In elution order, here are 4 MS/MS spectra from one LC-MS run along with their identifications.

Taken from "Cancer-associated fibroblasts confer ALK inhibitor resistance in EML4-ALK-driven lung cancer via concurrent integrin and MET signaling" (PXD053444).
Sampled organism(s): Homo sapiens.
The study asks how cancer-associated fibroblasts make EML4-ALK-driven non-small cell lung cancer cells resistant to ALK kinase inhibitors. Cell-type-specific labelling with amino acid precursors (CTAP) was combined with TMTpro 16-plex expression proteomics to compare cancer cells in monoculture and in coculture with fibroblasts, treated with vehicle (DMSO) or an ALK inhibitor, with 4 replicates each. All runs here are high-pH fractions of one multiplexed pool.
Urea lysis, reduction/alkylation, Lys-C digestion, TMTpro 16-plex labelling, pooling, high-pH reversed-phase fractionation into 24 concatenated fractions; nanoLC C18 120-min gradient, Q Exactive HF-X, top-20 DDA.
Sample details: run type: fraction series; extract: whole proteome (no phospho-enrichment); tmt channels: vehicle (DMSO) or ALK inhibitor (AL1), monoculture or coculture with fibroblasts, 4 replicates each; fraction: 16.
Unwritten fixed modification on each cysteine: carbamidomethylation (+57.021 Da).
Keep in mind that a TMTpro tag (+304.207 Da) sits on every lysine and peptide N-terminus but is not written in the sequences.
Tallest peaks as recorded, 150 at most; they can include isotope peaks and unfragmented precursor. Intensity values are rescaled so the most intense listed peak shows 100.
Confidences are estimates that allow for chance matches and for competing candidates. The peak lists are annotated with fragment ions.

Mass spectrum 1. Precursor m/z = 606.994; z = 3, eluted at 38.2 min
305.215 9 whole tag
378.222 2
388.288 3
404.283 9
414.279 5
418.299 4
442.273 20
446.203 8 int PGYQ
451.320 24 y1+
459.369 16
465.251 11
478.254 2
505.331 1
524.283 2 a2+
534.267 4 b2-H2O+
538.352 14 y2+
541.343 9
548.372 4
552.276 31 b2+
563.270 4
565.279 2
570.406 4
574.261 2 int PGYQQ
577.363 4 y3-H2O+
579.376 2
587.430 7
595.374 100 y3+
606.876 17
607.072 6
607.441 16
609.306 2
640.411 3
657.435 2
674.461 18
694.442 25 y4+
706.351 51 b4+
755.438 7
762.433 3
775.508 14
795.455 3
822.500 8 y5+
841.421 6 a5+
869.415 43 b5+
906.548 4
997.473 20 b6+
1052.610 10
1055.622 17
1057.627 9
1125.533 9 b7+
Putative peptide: CSPGYQQVGSK
Probability: 99%
Other candidates: none close
Share of listed intensity explained: 60%
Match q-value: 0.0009
Neutral mass: 1817.960 Da

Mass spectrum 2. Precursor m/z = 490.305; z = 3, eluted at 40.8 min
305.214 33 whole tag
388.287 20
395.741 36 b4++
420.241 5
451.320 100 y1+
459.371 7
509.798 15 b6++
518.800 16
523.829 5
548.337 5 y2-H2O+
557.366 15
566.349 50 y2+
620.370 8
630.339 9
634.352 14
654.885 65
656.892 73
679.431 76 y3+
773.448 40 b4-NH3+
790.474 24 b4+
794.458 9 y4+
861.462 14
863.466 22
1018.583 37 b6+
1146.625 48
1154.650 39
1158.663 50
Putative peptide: RLTDLDK
Probability: 95%
Other candidates: none close
Share of listed intensity explained: 51%
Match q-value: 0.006
Neutral mass: 1467.893 Da

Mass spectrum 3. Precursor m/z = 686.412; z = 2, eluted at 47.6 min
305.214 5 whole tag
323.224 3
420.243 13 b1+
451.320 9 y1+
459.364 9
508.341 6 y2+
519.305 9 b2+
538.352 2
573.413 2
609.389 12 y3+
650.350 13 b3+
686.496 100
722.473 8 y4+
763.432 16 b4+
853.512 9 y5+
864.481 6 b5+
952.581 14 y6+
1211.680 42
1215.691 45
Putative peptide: DVMITGK
Probability: 99%
Other candidates: none close
Share of listed intensity explained: 38%
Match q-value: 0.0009
Neutral mass: 1370.809 Da

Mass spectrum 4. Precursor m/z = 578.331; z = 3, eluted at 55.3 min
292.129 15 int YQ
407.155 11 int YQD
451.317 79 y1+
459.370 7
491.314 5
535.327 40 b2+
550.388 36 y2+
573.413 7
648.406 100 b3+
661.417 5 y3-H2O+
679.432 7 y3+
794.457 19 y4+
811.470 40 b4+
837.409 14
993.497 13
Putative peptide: VMIYQDEVK
Probability: 99%
Other candidates: none close
Share of listed intensity explained: 89%
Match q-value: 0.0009
Neutral mass: 1731.971 Da